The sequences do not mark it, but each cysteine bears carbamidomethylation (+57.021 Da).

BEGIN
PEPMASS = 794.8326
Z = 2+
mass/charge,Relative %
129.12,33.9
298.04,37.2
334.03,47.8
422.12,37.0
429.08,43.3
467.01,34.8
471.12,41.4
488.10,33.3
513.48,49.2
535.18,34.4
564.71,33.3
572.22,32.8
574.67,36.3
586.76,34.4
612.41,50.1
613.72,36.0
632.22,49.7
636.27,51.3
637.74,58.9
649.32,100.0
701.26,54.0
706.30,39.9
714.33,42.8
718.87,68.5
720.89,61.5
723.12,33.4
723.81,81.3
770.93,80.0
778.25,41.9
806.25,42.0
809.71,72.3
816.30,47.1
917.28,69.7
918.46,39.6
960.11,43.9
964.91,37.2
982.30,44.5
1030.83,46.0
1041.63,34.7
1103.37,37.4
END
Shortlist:
1. [Gln->pyro-Glu]-QYFGETDETVNM[Oxidation]R	90%
Mods: cyclisation to pyroglutamate on the N-terminus and oxidation on M12
Molecular formula: C67H97N17O26S
Mass error: -0.3 ppm
Share of listed intensity explained: 6%
Bond coverage: 3 of 12
Protein: Triosephosphate isomerase (tpiA, Q115Y7)
Residues: 101-113
Explained peaks: {"b3": 422.12, "y4": 535.18, "y5": 636.27}

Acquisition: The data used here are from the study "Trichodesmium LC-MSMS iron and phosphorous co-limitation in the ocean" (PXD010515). The material is from Trichodesmium erythraeum IMS101. Sample details: strain: IMS101. Digestion protease: trypsin. Measured on Orbitrap Fusion. Fragments were measured at unit resolution, so match them within 0.5 m/z.